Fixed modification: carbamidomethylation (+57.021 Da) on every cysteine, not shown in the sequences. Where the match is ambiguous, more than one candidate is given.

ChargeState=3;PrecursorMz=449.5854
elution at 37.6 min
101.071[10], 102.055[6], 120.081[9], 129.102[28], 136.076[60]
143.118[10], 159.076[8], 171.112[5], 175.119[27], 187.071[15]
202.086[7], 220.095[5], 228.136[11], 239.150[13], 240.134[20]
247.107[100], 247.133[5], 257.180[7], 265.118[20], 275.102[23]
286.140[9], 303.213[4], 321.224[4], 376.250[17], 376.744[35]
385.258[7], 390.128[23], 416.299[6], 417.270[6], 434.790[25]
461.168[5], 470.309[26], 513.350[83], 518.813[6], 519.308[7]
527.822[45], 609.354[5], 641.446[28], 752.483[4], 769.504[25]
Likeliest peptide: EYDAVQKPLKR [99%]
Chemical formula: C60H99N17O18
Share of listed intensity explained: 72%
Cleavages seen: 10 of 10
Precursor neutral mass: 1345.734 Da
Residues the ladder does not order: none
Assigned peaks:
  101.071 imm. Q
  102.055 a1
  136.076 imm. Y
  143.118 internal AV-CO
  159.076 internal DA-CO
  171.112 internal AV
  175.119 y1
  187.071 internal DA
  228.136 internal VQ
  257.180 y4^2
  265.118 a2
  275.102 b2-H2O
  286.140 internal DAV
  303.213 y2
  321.224 y5^2
  376.744 y6-NH3^2
  385.258 y6^2
  390.128 b3-H2O
  416.299 y3
  434.790 y7^2
  461.168 b4-H2O
  470.309 y8^2
  513.350 y4
  518.813 y9-H2O^2
  519.308 y9-NH3^2
  527.822 y9^2
  609.354 y10^2
  641.446 y5
  752.483 y6-NH3
  769.504 y6

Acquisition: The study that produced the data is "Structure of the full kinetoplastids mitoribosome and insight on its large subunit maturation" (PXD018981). Organisms in this study: Leishmania tarentolae and Trypanosoma cruzi cruzi. The enzyme used for digestion was trypsin. Note that the instrument was Q Exactive.